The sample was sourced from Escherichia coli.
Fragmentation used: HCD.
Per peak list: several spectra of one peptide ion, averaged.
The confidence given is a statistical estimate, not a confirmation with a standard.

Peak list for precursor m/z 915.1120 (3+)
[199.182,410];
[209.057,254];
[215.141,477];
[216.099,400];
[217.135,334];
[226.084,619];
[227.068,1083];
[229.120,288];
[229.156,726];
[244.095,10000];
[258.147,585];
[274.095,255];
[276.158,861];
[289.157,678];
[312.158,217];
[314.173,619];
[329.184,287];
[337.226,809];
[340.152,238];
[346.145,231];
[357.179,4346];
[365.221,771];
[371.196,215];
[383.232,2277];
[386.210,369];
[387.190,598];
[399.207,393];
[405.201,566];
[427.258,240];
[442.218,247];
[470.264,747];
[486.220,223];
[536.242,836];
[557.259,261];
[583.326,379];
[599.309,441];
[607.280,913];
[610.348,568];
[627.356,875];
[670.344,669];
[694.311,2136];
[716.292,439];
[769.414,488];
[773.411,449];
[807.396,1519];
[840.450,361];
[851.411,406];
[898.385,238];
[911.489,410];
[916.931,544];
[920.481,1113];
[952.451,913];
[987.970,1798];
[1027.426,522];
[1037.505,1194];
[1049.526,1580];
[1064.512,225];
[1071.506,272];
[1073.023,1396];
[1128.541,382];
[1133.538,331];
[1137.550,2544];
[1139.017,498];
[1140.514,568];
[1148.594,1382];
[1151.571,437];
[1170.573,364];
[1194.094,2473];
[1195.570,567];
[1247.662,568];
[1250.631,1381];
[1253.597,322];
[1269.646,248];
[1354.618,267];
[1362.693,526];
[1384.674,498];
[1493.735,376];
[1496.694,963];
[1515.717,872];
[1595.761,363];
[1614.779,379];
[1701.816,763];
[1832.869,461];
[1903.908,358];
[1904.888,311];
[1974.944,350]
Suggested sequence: DQIIEAVAAMSVMDVVELISAMEEK with a sodium ion in place of a proton (+21.982 Da) (unlocalised)
ID confidence: 99%
Source protein: Large ribosomal subunit protein bL12 (rplL, P0A7K2)
Protein positions: 6-30
Organism: Escherichia coli
Labelled peaks: 276.158 is y2, 405.201 is y3, 536.242 is y4, 607.280 is y5, 694.311 is y6, 807.396 is y7, 920.481 is y8, 1049.526 is y9, 1148.594 is y10, 1247.662 is y11, 1384.674 is y12, 1515.717 is y13, 1614.779 is y14, 1701.816 is y15, 851.411 is y15^2+, 1832.869 is y16, 916.931 is y16^2+, 1903.908 is y17, 952.451 is y17^2+, 1974.944 is y18, 987.970 is y18^2+, 1037.505 is y19^2+, 1073.023 is y20^2+, 1137.550 is y21^2+, 1194.094 is y22^2+, 1250.631 is y23^2+, 244.095 is b2, 357.179 is b3, 470.264 is b4, 599.309 is b5, 670.344 is b6, 769.414 is b7, 840.450 is b8, 911.489 is b9, 1496.694 is b14, 1595.761 is b15, 258.147 is y2-18, 387.190 is y3-18, 1064.512 is y20-17^2+, 1128.541 is y21-18^2+, 226.084 is b2-18, 227.068 is b2-17, 340.152 is b3-17, 216.099 is a2, 329.184 is a3, 229.120 is int VE, 314.173 is int IEA, 371.196 is int EAVA, 427.258 is int IIEA, 1904.888 is y17 isotope